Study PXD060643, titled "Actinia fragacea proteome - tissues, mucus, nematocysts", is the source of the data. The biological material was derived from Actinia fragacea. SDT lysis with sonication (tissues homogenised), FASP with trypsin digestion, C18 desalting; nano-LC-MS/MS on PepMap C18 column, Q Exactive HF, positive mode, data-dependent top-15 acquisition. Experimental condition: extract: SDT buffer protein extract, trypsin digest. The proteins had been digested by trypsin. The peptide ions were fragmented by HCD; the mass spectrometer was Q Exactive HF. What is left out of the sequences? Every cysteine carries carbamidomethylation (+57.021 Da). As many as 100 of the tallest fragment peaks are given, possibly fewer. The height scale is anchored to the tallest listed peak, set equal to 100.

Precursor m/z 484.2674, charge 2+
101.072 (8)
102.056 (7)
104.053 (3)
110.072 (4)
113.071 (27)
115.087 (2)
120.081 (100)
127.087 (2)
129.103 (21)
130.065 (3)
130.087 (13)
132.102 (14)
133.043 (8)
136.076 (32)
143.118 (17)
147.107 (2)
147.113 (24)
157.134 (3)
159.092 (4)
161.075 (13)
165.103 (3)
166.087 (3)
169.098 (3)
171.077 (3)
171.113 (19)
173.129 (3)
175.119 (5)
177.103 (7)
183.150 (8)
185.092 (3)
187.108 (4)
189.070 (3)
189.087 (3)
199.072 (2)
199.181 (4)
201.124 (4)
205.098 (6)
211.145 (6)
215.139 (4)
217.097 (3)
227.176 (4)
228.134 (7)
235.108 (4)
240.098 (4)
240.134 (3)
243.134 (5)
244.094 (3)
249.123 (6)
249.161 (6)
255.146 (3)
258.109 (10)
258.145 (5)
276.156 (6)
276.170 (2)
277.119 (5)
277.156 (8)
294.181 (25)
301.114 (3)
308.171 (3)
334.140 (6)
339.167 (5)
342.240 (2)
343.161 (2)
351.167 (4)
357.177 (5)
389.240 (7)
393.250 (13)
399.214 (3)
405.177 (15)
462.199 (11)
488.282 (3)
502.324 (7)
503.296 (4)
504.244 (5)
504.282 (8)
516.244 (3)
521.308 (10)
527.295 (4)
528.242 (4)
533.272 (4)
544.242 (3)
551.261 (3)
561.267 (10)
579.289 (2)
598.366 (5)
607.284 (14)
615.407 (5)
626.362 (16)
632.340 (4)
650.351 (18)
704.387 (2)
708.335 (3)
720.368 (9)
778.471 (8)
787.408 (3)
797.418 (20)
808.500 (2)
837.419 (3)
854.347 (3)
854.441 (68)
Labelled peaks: 147.113 y1, 294.181 y2, 393.250 y3, 521.308 y4, 650.351 y5, 797.418 y6, 399.214 y6++, 854.441 y7, 171.113 b2, 129.103 y1-H2O, 130.087 y1-NH3, 276.170 y2-H2O, 277.156 y2-NH3, 503.296 y4-H2O, 504.282 y4-NH3, 632.340 y5-H2O, 837.419 y7-NH3, 143.118 a2, 177.103 int GF-CO, 205.098 int GF, 228.134 int QV, 240.098 int EQ-H2O, 249.123 int FE-CO, 258.109 int EQ, 277.119 int FE, 334.140 int GFE, 339.167 int EQV-H2O, 357.177 int EQV, 405.177 int FEQ, 462.199 int GFEQ, 504.244 int FEQV, 101.072 imm Q, 102.056 imm E, 120.081 imm F
Top candidate: LGFEQVFK
Estimated confidence: 99%
Other contenders: none in contention
Modified residues: none; Molecular formula: C47H70N10O12; Precursor mass error: +2.9 ppm; Explained intensity: 58%; Source protein: Glutamate dehydrogenase (LOC116301251, A0A6P8IH17); Protein positions: 150-157